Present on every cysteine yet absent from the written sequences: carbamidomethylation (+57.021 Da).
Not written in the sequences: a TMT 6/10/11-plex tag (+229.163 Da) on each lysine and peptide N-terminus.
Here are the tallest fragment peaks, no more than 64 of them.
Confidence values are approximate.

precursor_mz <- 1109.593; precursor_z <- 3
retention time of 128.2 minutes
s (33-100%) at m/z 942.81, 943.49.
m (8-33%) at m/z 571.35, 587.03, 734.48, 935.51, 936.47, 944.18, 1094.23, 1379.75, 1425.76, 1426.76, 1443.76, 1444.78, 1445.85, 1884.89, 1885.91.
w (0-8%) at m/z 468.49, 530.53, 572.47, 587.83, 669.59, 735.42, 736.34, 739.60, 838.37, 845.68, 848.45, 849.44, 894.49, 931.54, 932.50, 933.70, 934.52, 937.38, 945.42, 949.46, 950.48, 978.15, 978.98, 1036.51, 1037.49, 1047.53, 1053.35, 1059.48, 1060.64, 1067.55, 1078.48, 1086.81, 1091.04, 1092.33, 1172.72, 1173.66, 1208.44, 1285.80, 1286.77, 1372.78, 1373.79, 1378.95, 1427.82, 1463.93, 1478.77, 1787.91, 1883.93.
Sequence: LLDYPNNLLSAPPPDVTQLTPPSHDLNR - 99%
Mods: only the fixed ones | Chemical formula: C146[13C]4H237N38[15N]O46 | Share of listed intensity explained: 50% | Cleavages seen: 12 of 27 | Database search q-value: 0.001 | Protein: Ankyrin repeat domain-containing protein 17 (ANKRD17, O75179) | Residues: 716-743 | Organism: Homo sapiens | Peptide ends: one end was not made by the enzyme
Matched peaks:
571.35	b3
572.47	b3 isotope
587.03	b8 2+
734.48	b4
739.60	y13 2+
838.37	y7
845.68	y15 2+
935.51	y8
936.47	y8 isotope
942.81	y17 2+
978.15	y18 2+
1036.51	y9
1059.48	b7
1060.64	b7 isotope
1172.72	b8
1173.66	b8 isotope
1285.80	b9
1372.78	b10
1378.95	y25 2+
1425.76	b11-H2O
1443.76	b11
1883.93	y17

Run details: The sample was obtained from Homo sapiens. The sample: fraction: 18. Digestion enzyme: trypsin. The peptide ions were fragmented by CID; the mass spectrometer was Orbitrap Fusion Lumos. Fragments were measured at unit resolution, so match them within 0.5 m/z.